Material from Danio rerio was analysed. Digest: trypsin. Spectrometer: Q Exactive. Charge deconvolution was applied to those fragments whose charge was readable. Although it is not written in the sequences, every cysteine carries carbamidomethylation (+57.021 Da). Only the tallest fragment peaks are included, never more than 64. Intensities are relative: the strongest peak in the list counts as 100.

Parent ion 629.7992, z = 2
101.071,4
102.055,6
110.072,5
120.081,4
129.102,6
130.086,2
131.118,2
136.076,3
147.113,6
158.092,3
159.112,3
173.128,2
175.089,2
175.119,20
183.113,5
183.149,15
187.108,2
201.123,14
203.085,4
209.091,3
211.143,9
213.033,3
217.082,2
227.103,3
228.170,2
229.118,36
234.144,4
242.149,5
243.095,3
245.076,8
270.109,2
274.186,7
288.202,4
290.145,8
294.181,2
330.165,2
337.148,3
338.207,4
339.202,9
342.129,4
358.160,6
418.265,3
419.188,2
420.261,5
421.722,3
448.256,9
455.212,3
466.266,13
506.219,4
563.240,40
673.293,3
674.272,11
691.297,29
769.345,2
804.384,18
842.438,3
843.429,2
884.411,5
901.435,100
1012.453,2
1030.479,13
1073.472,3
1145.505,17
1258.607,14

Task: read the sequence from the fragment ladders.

Precursor neutral mass is 1257.584 Da (m/z 629.7992, charge state 2+).

y series, read from the C-terminus, starting from water plus a proton (19.018):
y1 175.119: +156.101 = R
y2 290.145: +115.026 = D
y3 419.188: +129.043 = E
y4 506.219: +87.031 = S
y5 563.240: +57.021 = G
y6 691.297: +128.057 = Q
y7 804.384: +113.087 = L/I
y8 901.435: +97.051 = P
y9 1030.479: +129.044 = E
y10 1145.505: +115.026 = D
Interval from the last y ion to the full peptide (MH+): 113.09 = L/I

b-ion ladder, read starting at the N-terminus, from a single proton (1.007):
b2 229.118: +228.111 = a gap that fits D + L/I, or E + V, or M + P (order open)
b3 358.160: +129.042 = E
b4 455.212: +97.052 = P

The peptide assignment is IDEPLQGSEDR, for which the calculated mass is 1257.584 Da. The mass differences alone cannot distinguish L from I.

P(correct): 0.99
Annotated peaks: 101.071 (immonium Q) | 102.055 (immonium E) | 158.092 (y1-NH3) | 175.119 (y1) | 183.149 (int(PL-CO)) | 201.123 (a2) | 209.091 (int(EP-H2O)) | 211.143 (int(PL)) | 217.082 (int(SE)) | 227.103 (int(EP)) | 229.118 (b2) | 242.149 (int(LQ)) | 245.076 (int(DE)) | 290.145 (y2) | 330.165 (a3) | 337.148 (y6-H2O 2+) | 339.202 (int(PLQ)) | 342.129 (int(DEP)) | 358.160 (b3) | 419.188 (y3) | 455.212 (b4) | 506.219 (y4) | 563.240 (y5) | 673.293 (y6-H2O) | 674.272 (y6-NH3) | 691.297 (y6) | 804.384 (y7) | 884.411 (y8-NH3) | 901.435 (y8) | 1030.479 (y9) | 1145.505 (y10)